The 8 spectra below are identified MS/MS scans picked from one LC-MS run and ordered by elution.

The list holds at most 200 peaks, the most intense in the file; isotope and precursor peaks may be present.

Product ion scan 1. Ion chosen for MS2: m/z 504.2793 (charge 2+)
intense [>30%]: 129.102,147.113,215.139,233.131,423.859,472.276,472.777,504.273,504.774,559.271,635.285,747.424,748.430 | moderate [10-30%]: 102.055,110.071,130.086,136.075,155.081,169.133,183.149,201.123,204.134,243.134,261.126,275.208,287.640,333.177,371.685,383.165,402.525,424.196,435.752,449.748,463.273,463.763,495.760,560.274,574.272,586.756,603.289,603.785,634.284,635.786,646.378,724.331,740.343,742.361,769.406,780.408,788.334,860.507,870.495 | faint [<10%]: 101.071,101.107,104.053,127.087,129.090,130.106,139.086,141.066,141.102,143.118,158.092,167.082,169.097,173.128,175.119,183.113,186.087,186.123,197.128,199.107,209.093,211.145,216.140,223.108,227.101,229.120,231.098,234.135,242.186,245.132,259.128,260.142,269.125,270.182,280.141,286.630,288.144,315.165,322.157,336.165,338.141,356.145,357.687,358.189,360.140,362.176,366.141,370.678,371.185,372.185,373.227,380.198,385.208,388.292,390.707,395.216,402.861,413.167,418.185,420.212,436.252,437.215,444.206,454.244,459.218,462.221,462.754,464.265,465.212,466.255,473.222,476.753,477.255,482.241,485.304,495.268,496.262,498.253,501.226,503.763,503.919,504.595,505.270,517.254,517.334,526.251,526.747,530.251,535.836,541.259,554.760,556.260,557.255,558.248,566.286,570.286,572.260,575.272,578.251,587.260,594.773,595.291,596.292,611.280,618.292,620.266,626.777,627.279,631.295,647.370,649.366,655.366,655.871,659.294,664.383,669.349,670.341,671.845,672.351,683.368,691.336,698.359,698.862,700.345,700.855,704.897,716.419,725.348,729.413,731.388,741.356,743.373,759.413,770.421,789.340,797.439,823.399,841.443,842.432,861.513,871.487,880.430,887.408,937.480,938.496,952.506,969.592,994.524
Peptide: M[Oxidation]ITEELKK (90%)
Modified residues: oxidation on M1
Error: +7.1 ppm
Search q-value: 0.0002
Observed mass: 1006.544 Da
Peak annotations: {"147.113": "y1", "275.208": "y2", "388.292": "y3", "517.334": "y4", "646.378": "y5", "747.424": "y6", "860.507": "y7", "261.126": "b2", "362.176": "b3", "620.266": "b5", "129.102": "y1-18", "130.086": "y1-17", "729.413": "y6-18", "197.128": "b2-64", "556.260": "b5-64", "669.349": "b6-64", "797.439": "b7-64", "233.131": "a2", "472.276": "precursor-64^2", "495.268": "precursor-18^2", "495.760": "precursor-17^2", "504.273": "precursor^2", "360.140": "internal-TEE", "473.222": "internal-ITEE", "101.107": "immonium K", "102.055": "immonium E", "104.053": "immonium M", "130.106": "y1-18 13C", "234.135": "a2 13C", "472.777": "precursor-64^2 13C", "496.262": "precursor-17^2 13C", "504.774": "precursor^2 13C", "748.430": "y6 13C", "861.513": "y7 13C"}
Likely co-fragmented peptide: IEPGNNVEEAHM[Oxidation]R, charge 3, m/z 504.57; its peaks: y1 175.119, b2 243.134, y2 322.157, y4 530.251, y5 659.294, y6 788.334, y7 887.408

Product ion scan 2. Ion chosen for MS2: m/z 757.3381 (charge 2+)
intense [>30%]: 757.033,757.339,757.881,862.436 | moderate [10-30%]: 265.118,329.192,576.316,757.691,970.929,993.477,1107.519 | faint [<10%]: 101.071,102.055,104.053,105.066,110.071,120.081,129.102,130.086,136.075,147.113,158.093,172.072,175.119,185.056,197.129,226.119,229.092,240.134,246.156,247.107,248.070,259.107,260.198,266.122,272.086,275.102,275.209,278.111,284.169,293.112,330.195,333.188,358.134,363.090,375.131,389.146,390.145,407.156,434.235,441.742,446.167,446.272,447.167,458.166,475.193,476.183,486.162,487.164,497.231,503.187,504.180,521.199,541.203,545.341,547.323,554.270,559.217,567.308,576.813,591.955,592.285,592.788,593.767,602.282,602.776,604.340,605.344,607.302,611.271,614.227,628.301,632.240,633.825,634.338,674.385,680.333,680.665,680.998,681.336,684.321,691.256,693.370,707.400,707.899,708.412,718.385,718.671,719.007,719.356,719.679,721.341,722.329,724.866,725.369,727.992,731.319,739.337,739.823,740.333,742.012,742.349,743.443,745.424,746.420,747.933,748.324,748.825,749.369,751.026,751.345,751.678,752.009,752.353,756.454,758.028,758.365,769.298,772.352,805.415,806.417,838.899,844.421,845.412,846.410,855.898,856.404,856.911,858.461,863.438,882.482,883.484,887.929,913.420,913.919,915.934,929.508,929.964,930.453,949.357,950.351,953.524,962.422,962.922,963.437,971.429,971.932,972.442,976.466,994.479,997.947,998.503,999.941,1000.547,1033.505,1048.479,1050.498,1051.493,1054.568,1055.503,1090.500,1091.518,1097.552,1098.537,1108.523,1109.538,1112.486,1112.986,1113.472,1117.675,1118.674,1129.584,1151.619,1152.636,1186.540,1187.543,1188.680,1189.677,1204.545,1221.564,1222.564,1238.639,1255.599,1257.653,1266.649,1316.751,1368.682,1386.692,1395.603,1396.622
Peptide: EYNGGMGSNGLTSAR (99%)
Modified residues: none
Error: -0.7 ppm
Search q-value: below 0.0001
Observed mass: 1512.662 Da
Peak annotations: {"175.119": "y1", "246.156": "y2", "333.188": "y3", "434.235": "y4", "547.323": "y5", "604.340": "y6", "718.385": "y7", "805.415": "y8", "862.436": "y9", "993.477": "y10", "1050.498": "y11", "1107.519": "y12", "1221.564": "y13", "293.112": "b2", "407.156": "b3", "521.199": "b5", "158.093": "y1-17", "844.421": "y9-18", "845.412": "y9-17", "1090.500": "y12-17", "1204.545": "y13-17", "602.282": "y13-18^2", "602.776": "y13-17^2", "275.102": "b2-18", "389.146": "b3-18", "446.167": "b4-18", "503.187": "b5-18", "691.256": "b7-18", "102.055": "a1", "265.118": "a2", "757.339": "precursor^2", "172.072": "internal-NG", "229.092": "internal-NGG", "278.111": "internal-YN", "390.145": "internal-MGSN", "104.053": "immonium M", "136.075": "immonium Y", "266.122": "a2 13C", "447.167": "b4-18 13C", "605.344": "y6 13C", "806.417": "y8 13C", "846.410": "y9-17 13C", "863.438": "y9 13C", "994.479": "y10 13C", "1051.493": "y11 13C", "1108.523": "y12 13C", "1222.564": "y13 13C"}
Likely co-fragmented peptide: KEQEAADALNNAIK, charge 2, m/z 757.89; its peaks: y1 147.113, y2 260.198, y7 743.443, y8 858.461, y9 929.508, y10 1000.547, y11 1129.584, b13 1368.682, y13 1386.692

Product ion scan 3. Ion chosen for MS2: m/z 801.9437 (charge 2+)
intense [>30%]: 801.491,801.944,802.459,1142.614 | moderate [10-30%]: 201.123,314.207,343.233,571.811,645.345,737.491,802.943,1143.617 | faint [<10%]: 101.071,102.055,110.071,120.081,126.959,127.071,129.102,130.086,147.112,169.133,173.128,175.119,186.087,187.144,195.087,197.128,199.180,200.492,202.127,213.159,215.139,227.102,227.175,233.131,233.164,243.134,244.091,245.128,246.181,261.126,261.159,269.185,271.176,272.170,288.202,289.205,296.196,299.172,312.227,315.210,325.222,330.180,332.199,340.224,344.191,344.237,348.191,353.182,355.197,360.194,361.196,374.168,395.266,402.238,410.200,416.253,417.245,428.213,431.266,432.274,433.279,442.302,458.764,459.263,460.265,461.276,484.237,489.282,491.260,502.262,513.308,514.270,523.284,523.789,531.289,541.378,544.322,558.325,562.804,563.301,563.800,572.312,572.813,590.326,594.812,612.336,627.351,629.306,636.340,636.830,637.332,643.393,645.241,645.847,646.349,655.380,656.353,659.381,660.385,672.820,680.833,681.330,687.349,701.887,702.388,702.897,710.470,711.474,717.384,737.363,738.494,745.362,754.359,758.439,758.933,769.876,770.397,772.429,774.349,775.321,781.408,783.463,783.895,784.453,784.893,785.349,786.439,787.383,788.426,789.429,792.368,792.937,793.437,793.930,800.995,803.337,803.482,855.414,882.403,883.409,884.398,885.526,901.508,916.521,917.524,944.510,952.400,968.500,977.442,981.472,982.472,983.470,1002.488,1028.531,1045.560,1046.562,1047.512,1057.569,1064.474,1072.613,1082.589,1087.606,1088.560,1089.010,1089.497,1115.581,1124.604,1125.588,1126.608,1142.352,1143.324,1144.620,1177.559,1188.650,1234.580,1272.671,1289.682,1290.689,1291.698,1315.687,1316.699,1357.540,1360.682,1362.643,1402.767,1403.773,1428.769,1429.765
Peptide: SLLFPEKEKNELR (99%)
Modified residues: none
Error: -3.0 ppm
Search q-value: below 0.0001
Observed mass: 1601.873 Da
Peak annotations: {"175.119": "y1", "288.202": "y2", "417.245": "y3", "531.289": "y4", "659.381": "y5", "788.426": "y6", "916.521": "y7", "458.764": "y7^2", "1045.560": "y8", "523.284": "y8^2", "1142.614": "y9", "571.811": "y9^2", "1289.682": "y10", "645.345": "y10^2", "1402.767": "y11", "701.887": "y11^2", "201.123": "b2", "314.207": "b3", "461.276": "b4", "558.325": "b5", "944.510": "b8", "1315.687": "b11", "1428.769": "b12", "271.176": "y2-17", "1028.531": "y8-17", "1124.604": "y9-18", "1125.588": "y9-17", "562.804": "y9-18^2", "563.301": "y9-17^2", "636.340": "y10-18^2", "636.830": "y10-17^2", "296.196": "b3-18", "173.128": "a2", "433.279": "a4", "792.937": "precursor-18^2", "793.437": "precursor-17^2", "801.944": "precursor^2", "199.180": "internal-LL-28", "227.102": "internal-PE", "227.175": "internal-LL", "233.164": "internal-LF-28", "244.091": "internal-NE", "245.128": "internal-FP", "261.159": "internal-LF", "355.197": "internal-PEK", "374.168": "internal-FPE", "484.237": "internal-PEKE", "502.262": "internal-FPEK", "612.336": "internal-PEKEK", "102.055": "immonium E", "120.081": "immonium F", "202.127": "b2 13C", "289.205": "y2 13C", "315.210": "b3 13C", "523.789": "y8^2 13C", "563.800": "y9-17^2 13C", "572.312": "y9^2 13C", "572.813": "y9^2 13C2", "637.332": "y10-17^2 13C", "645.847": "y10^2 13C", "646.349": "y10^2 13C2", "660.385": "y5 13C", "702.388": "y11^2 13C", "789.429": "y6 13C", "917.524": "y7 13C", "1046.562": "y8 13C", "1143.617": "y9 13C", "1144.620": "y9 13C2", "1290.689": "y10 13C", "1291.698": "y10 13C2", "1316.699": "b11 13C", "1403.773": "y11 13C", "1429.765": "b12 13C"}
Likely co-fragmented peptide: EIQGISGQYDNQPR, charge 2, m/z 802.88; its peaks: b2 243.134, y2 272.170, b4 428.213, y4 514.270, y8 977.442, y9 1064.474, y10 1177.559, y11 1234.580, y12 1362.643

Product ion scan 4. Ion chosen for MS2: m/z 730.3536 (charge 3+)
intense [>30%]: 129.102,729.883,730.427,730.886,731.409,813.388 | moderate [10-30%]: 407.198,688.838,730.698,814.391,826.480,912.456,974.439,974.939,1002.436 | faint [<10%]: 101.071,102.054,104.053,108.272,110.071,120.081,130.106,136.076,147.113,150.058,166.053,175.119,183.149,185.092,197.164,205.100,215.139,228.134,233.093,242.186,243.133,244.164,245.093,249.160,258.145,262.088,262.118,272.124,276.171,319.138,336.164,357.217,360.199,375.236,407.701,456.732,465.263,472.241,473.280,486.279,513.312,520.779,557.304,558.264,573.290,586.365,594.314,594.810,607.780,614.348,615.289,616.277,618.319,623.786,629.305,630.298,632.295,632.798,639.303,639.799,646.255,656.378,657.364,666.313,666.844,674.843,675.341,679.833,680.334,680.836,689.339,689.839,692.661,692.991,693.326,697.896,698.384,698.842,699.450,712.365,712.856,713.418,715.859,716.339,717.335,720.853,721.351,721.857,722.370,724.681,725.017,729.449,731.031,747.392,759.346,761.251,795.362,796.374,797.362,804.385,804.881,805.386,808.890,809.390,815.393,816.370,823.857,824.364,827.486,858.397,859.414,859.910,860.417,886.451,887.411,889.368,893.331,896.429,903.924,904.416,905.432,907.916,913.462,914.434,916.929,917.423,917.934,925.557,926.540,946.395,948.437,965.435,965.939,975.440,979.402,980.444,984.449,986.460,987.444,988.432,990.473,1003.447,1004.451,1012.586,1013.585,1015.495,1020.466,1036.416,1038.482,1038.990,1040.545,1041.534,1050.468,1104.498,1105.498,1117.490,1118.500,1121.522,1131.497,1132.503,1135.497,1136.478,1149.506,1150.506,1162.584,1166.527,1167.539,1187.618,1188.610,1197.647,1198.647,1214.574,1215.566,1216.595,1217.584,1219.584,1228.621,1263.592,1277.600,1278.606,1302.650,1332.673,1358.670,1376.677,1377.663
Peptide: LKDDTGEGADFKVPSAGYYR (99%)
Modified residues: none
Error: -2.1 ppm
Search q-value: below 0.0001
Observed mass: 2188.039 Da
Peak annotations: {"175.119": "y1", "558.264": "y4", "629.305": "y5", "716.339": "y6", "813.388": "y7", "407.198": "y7^2", "912.456": "y8", "456.732": "y8^2", "1040.545": "y9", "520.779": "y9^2", "1187.618": "y10", "594.314": "y10^2", "1302.650": "y11", "715.859": "y13^2", "808.890": "y15^2", "859.414": "y16^2", "916.929": "y17^2", "974.439": "y18^2", "1038.482": "y19^2", "692.661": "y19^3", "242.186": "b2", "357.217": "b3", "472.241": "b4", "573.290": "b5", "759.346": "b7", "816.370": "b8", "887.411": "b9", "1002.436": "b10", "1149.506": "b11", "1277.600": "b12", "639.303": "b12^2", "1376.677": "b13", "688.838": "b13^2", "907.916": "y17-18^2", "965.435": "y18-18^2", "1131.497": "b11-18", "1358.670": "b13-18", "679.833": "b13-18^2", "724.681": "precursor-17^3", "185.092": "internal-PS", "276.171": "internal-FK", "375.236": "internal-FKV", "102.054": "immonium E", "120.081": "immonium F", "136.076": "immonium Y", "407.701": "y7^2 13C", "639.799": "b12^2 13C", "680.334": "b13-18^2 13C", "680.836": "b13-18^2 13C2", "689.339": "b13^2 13C", "689.839": "b13^2 13C2", "692.991": "y19^3 13C", "693.326": "y19^3 13C2", "725.017": "precursor-17^3 13C", "809.390": "y15^2 13C", "814.391": "y7 13C", "815.393": "y7 13C2", "859.910": "y16^2 13C", "860.417": "y16^2 13C2", "913.462": "y8 13C", "917.423": "y17^2 13C", "965.939": "y18-18^2 13C", "974.939": "y18^2 13C", "975.440": "y18^2 13C2", "1003.447": "b10 13C", "1004.451": "b10 13C2", "1038.990": "y19^2 13C", "1132.503": "b11-18 13C", "1150.506": "b11 13C", "1188.610": "y10 13C", "1278.606": "b12 13C"}

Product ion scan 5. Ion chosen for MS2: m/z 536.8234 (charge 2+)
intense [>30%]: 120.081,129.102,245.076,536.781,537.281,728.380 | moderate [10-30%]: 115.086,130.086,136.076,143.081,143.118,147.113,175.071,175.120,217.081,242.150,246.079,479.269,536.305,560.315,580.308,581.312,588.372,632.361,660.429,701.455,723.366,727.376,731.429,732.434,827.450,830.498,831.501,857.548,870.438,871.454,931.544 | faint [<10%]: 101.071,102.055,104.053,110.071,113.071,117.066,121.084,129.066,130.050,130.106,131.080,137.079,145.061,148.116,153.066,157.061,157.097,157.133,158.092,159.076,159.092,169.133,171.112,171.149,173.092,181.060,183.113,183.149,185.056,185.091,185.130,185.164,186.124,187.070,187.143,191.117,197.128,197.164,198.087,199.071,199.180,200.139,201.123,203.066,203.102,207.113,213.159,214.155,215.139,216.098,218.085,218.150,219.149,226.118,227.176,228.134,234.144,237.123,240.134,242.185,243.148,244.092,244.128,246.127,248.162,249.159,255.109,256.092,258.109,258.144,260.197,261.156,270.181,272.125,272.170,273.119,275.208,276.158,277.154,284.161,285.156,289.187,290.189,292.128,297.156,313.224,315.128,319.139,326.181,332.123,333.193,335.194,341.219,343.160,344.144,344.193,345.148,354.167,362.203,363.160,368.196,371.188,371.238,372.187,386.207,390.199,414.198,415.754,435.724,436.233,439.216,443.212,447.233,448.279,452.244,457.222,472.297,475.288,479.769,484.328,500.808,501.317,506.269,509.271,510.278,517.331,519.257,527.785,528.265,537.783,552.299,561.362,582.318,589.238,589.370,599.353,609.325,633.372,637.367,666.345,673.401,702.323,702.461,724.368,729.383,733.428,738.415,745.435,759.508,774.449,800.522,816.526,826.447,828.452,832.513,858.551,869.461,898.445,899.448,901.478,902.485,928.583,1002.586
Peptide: GSAGVILINTK (85%) or something unlisted (15%)
Modified residues: none
Error: +3.2 ppm
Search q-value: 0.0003
Observed mass: 1071.632 Da
Peak annotations: {"147.113": "y1", "248.162": "y2", "362.203": "y3", "475.288": "y4", "588.372": "y5", "701.455": "y6", "800.522": "y7", "857.548": "y8", "928.583": "y9", "145.061": "b2", "216.098": "b3", "273.119": "b4", "372.187": "b5", "129.102": "y1-18", "130.086": "y1-17", "344.193": "y3-18", "198.087": "b3-18", "255.109": "b4-18", "117.066": "a2", "130.106": "y1-18 13C", "148.116": "y1 13C", "589.370": "y5 13C", "702.461": "y6 13C", "858.551": "y8 13C"}
Likely co-fragmented peptide: DEVFAGYAAK, charge 2, m/z 535.76; its peaks: y2 218.150, b2 245.076, y3 289.187, b3 344.144, y5 509.271, y6 580.308, y7 727.376, y8 826.447

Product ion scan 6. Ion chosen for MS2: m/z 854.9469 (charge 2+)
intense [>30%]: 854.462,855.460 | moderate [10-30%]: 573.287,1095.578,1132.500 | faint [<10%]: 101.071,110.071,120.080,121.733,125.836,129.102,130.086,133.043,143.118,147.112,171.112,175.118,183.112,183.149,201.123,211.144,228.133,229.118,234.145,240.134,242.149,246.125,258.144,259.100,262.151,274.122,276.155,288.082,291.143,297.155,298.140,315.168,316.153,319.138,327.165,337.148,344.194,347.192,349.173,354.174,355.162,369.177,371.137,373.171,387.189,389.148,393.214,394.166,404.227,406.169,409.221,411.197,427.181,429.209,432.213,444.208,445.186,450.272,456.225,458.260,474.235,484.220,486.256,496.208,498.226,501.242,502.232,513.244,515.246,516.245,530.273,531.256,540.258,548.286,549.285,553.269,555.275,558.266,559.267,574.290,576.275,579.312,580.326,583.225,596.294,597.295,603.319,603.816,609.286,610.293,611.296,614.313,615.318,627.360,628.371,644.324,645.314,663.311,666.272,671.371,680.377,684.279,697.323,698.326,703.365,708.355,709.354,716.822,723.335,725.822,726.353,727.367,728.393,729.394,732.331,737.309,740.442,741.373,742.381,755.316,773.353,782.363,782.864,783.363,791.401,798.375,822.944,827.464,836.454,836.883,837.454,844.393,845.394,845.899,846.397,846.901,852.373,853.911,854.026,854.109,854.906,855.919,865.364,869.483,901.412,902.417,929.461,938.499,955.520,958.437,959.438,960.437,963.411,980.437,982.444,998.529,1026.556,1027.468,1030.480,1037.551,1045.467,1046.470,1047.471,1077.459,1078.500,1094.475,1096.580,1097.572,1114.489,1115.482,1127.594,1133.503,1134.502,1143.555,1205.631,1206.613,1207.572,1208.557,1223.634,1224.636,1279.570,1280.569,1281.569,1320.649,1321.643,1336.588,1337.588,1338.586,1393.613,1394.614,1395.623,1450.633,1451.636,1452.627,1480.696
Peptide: AVSDIQPEELPQNLR (99%)
Modified residues: none
Error: +0.0 ppm
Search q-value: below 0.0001
Observed mass: 1707.879 Da
Peak annotations: {"175.118": "y1", "627.360": "y5", "740.442": "y6", "869.483": "y7", "998.529": "y8", "1095.578": "y9", "1223.634": "y10", "171.112": "b2", "258.144": "b3", "373.171": "b4", "486.256": "b5", "614.313": "b6", "1205.631": "y10-18", "1206.613": "y10-17", "603.319": "y10-18^2", "240.134": "b3-18", "355.162": "b4-18", "143.118": "a2", "458.260": "a5", "444.208": "internal-SDIQ", "101.071": "immonium Q", "603.816": "y10-18^2 13C", "615.318": "b6 13C", "1096.580": "y9 13C", "1224.636": "y10 13C"}
Likely co-fragmented peptide: GSLGGGFSSGGFSGGSFSR, charge 2, m/z 854.39; its peaks: y2 262.151, b4 315.168, y3 409.221, b6 429.209, y5 553.269, b7 576.275, y6 610.293, b8 663.311, y7 697.323, y8 844.393, y9 901.412, y10 958.437, y11 1045.467, y12 1132.500, y13 1279.570, y14 1336.588, y15 1393.613, y16 1450.633

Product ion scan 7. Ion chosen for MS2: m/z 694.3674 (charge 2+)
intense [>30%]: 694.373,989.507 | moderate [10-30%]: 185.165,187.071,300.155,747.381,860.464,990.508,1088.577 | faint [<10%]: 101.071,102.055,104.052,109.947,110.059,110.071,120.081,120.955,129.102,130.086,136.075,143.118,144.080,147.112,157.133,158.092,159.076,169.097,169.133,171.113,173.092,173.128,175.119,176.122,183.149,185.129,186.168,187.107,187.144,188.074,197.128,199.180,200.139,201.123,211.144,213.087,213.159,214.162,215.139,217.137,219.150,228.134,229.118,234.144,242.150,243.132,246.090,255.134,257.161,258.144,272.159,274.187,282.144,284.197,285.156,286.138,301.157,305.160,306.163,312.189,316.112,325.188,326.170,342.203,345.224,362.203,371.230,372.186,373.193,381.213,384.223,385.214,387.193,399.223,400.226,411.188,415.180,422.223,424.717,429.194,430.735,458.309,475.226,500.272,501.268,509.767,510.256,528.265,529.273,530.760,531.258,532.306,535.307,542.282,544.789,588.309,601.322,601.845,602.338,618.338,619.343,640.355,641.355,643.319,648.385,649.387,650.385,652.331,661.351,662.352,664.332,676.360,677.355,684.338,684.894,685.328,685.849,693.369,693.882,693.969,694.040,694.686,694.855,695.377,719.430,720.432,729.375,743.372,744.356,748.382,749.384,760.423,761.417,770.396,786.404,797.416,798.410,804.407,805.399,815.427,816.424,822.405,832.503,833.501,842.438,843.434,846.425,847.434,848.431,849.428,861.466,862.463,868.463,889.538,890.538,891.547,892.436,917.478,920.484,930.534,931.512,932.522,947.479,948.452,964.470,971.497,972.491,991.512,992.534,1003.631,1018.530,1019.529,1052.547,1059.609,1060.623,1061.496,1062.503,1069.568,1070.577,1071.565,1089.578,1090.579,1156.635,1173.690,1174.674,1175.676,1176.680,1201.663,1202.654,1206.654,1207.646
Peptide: DALVEIEC[Carbamidomethyl]IAVR (99%)
Modified residues: carbamidomethylation on C8
Error: +1.8 ppm
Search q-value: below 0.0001
Observed mass: 1386.720 Da
Peak annotations: {"175.119": "y1", "274.187": "y2", "345.224": "y3", "458.309": "y4", "618.338": "y5", "747.381": "y6", "860.464": "y7", "430.735": "y7^2", "989.507": "y8", "1088.577": "y9", "544.789": "y9^2", "1201.663": "y10", "187.071": "b2", "300.155": "b3", "399.223": "b4", "528.265": "b5", "641.355": "b6", "770.396": "b7", "158.092": "y1-17", "257.161": "y2-17", "729.375": "y6-18", "422.223": "y7-17^2", "971.497": "y8-18", "282.144": "b3-18", "381.213": "b4-18", "510.256": "b5-18", "159.076": "a2", "272.159": "a3", "371.230": "a4", "500.272": "a5", "685.849": "precursor-17^2", "143.118": "internal-AV-28", "157.133": "internal-AL-28", "171.113": "internal-AV", "185.129": "internal-AL", "201.123": "internal-VE-28", "215.139": "internal-EI-28", "229.118": "internal-VE", "243.132": "internal-EI", "284.197": "internal-ALV", "342.203": "internal-LVE", "102.055": "immonium E", "176.122": "y1 13C", "188.074": "b2 13C", "301.157": "b3 13C", "400.226": "b4 13C", "529.273": "b5 13C", "619.343": "y5 13C", "748.382": "y6 13C", "749.384": "y6 13C2", "861.466": "y7 13C", "862.463": "y7 13C2", "972.491": "y8-18 13C", "990.508": "y8 13C", "991.512": "y8 13C2", "1089.578": "y9 13C", "1090.579": "y9 13C2"}
Likely co-fragmented peptide: VINGLGIAIISTSK, charge 2, m/z 693.42; its peaks: y1 147.112, b2 213.159, y2 234.144, b4 384.223, y5 535.307, y7 719.430, y9 889.538, y12 1173.690

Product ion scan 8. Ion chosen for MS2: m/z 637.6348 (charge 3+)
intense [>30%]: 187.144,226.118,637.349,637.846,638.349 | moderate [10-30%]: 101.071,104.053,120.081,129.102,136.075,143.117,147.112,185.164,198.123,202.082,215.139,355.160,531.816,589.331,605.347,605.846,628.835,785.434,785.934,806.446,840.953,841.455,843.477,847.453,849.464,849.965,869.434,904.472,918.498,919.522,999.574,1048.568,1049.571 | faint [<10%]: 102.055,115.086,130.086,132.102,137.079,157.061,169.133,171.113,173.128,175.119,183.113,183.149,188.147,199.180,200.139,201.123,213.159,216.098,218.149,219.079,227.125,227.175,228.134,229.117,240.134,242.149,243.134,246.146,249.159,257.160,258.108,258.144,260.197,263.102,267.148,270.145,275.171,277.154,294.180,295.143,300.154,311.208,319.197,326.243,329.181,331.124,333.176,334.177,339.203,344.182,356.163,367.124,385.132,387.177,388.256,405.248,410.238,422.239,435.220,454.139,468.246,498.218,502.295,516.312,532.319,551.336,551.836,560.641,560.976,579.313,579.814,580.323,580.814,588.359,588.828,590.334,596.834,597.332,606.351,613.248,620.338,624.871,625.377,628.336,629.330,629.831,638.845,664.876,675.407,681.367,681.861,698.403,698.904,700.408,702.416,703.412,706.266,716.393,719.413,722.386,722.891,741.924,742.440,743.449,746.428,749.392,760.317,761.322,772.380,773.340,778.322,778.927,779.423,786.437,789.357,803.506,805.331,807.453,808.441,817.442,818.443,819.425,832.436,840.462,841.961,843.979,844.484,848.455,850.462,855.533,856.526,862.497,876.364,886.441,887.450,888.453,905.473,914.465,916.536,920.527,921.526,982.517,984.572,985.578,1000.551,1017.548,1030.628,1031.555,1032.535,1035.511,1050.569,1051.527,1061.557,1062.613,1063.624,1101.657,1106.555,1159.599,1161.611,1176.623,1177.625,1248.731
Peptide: SNEM[Oxidation]VEVAMSDISNQLK (90%)
Modified residues: oxidation on M4
Error: +3.4 ppm
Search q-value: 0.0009
Observed mass: 1909.883 Da
Peak annotations: {"147.112": "y1", "260.197": "y2", "388.256": "y3", "502.295": "y4", "589.331": "y5", "702.416": "y6", "817.442": "y7", "904.472": "y8", "1035.511": "y9", "1106.555": "y10", "202.082": "b2", "331.124": "b3", "706.266": "b6", "805.331": "b7", "876.364": "b8", "129.102": "y1-18", "130.086": "y1-17", "101.071": "immonium Q", "102.055": "immonium E", "104.053": "immonium M", "590.334": "y5 13C", "818.443": "y7 13C", "905.473": "y8 13C"}
Likely co-fragmented peptide: TLQSSFFANLKGSVLTAK, charge 3, m/z 638.02; its peaks: b2 215.139, y2 218.149, y3 319.197, y7 675.407, y10 1030.628, y11 1101.657, y12 1248.731

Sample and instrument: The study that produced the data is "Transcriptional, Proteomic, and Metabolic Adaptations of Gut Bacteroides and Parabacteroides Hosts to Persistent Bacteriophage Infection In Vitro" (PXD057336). The protease here was trypsin. Spectra were recorded on Orbitrap Exploris 480 using HCD fragmentation.